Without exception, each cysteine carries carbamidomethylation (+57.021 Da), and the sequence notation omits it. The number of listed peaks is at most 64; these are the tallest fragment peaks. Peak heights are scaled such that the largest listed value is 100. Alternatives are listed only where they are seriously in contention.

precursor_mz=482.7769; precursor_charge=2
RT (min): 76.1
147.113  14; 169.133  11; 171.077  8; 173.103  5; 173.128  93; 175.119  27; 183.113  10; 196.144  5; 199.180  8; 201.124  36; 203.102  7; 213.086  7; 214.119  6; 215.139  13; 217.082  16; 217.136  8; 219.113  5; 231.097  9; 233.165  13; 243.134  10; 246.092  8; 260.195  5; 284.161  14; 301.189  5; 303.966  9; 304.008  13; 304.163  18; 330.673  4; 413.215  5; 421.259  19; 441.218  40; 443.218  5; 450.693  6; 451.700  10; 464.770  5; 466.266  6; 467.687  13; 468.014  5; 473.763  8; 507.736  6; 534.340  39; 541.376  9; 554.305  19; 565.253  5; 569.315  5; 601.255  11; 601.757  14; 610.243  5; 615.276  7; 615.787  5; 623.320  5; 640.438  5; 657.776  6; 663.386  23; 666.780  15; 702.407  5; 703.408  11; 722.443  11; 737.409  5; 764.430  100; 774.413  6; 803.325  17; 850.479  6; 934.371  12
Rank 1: SLTELFVR [98%]
Modified residues: none; Molecular formula: C44H73N11O13; Matched intensity: 47%; Protein: CCA tRNA nucleotidyltransferase 1, mitochondrial (TRNT1, A0A3Q1MPE4); Protein positions: 64-71; Species: Bos taurus; Residues whose order the peaks leave open: S1-L2, F6-V7
Annotation: 175.12 y1; 421.26 y3; 534.34 y4; 663.39 y5; 764.43 y6; 201.12 b2; 183.11 b2-H2O; 284.16 b3-H2O; 173.13 a2; 203.10 int. TE-CO; 213.09 int. TE-H2O; 215.14 int. LT; 231.10 int. TE; 243.13 int. EL

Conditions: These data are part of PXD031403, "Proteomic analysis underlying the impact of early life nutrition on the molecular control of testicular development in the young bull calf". Species sampled: Bos taurus. Sample details: material: testes parenchyma. Cleavage enzyme: trypsin. Setup: Q Exactive, HCD.